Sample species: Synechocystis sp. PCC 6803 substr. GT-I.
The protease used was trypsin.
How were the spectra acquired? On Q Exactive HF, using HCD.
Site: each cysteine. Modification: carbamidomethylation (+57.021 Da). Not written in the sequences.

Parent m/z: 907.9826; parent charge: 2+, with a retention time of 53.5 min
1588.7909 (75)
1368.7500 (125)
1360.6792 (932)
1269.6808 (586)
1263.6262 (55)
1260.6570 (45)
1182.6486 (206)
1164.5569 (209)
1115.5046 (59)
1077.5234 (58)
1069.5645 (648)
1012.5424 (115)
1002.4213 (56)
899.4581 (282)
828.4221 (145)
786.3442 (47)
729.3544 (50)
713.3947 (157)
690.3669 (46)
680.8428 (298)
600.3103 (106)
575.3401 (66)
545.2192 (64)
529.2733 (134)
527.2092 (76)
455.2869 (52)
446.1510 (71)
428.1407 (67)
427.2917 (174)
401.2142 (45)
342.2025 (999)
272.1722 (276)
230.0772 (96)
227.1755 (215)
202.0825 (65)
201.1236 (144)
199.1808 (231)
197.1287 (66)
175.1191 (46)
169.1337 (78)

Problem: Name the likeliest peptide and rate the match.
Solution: LIDIPVSNCIN[Deamidated]SEIVK
Match probability: 0.95

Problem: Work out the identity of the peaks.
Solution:
575.3401,y(5)
690.3669,y(6)
1077.5234,y(9)
1164.5569,y(10)
1263.6262,y(11)
1360.6792,y(12)
680.8428,y(12)^2+
1588.7909,y(14)
227.1755,b(2)
342.2025,b(3)
455.2869,b(4)
199.1808,a(2)
427.2917,a(4)
169.1337,internal PV-28
197.1287,internal PV
202.0825,internal SN

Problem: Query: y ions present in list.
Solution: y5, y6, y9, y10, y11, y12 and y14.